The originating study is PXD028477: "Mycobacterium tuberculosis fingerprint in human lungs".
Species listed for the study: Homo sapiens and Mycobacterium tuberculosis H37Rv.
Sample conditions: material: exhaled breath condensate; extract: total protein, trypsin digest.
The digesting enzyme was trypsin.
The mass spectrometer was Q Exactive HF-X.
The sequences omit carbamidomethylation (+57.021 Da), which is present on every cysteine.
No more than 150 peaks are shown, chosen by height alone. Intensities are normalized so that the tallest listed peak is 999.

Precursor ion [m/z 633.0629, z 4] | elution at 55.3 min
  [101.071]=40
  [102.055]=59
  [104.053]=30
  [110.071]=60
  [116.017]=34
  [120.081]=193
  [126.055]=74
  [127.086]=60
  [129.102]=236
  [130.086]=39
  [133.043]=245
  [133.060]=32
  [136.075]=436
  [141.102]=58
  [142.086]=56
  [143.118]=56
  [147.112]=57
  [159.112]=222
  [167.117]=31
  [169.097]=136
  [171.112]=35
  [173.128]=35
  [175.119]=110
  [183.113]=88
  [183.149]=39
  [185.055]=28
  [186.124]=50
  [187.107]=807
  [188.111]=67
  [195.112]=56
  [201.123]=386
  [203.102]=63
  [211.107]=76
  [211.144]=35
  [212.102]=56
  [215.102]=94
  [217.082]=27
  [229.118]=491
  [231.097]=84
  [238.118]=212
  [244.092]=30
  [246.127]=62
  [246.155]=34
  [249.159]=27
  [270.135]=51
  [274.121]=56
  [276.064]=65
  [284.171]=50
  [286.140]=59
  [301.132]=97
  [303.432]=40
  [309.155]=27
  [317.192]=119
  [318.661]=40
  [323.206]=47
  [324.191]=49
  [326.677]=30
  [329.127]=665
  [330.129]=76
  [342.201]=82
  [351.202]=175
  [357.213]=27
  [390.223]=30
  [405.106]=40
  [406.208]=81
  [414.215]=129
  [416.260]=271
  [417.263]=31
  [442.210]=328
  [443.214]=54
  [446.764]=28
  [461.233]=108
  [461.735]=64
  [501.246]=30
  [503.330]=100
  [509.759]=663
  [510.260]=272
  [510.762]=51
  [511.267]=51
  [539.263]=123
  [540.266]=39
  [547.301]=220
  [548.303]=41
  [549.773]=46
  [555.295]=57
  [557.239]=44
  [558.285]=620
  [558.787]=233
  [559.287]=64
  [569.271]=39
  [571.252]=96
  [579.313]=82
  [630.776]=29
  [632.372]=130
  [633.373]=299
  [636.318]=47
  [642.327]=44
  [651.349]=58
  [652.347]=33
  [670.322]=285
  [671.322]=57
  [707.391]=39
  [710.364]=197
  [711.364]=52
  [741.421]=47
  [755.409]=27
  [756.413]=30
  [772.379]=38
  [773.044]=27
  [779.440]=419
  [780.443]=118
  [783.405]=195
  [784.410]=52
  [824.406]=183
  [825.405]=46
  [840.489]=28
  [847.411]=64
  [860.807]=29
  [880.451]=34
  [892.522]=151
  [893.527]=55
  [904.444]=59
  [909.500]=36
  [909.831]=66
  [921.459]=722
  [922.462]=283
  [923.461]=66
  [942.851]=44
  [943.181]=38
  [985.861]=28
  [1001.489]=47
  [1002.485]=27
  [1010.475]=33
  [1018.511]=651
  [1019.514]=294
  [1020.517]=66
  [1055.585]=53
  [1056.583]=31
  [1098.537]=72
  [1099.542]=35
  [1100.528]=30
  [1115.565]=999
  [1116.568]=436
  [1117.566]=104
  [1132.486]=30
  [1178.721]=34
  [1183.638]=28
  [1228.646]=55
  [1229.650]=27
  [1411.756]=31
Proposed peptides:
#1 DVCDEGNTKVLDQYIFELSRK (prob. 90%)
Mass error: +0.3 ppm
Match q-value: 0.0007
From protein: Vitamin D-binding protein (GC, Q3MHN5)
Location: 332-352
Taxon: Bos taurus
Order taken from the database: D1-V2, C3-V10, L11-D12, F16-E17, L18-R20
Assigned peaks:
101.071: Q immonium
102.055: E immonium
120.081: F immonium
129.102: y1-H2O
130.086: y1-NH3
133.043: C(cam) immonium
136.075: Y immonium
147.112: y1
187.107: a2
188.111: a2 M+1
215.102: b2
390.223: y6++
446.764: y7++
503.330: y4
772.379: y19+++
779.440: y6
780.443: y6 M+1
892.522: y7
893.527: y7 M+1
1055.585: y8
1056.583: y8 M+1
1183.638: y9
1411.756: y11
Likely interfering peptide: EVIPACLPPPNYMVAAR (3+, m/z 633.32): y1 175.119, b2 229.118, y2 246.155, y3 317.192, b3 342.201, y4 416.260, y5 547.301, b6 670.322, y6 710.364, b7 783.405, y7 824.406, b8 880.451, y8 921.459, y9 1018.511, y10 1115.565, y11 1228.646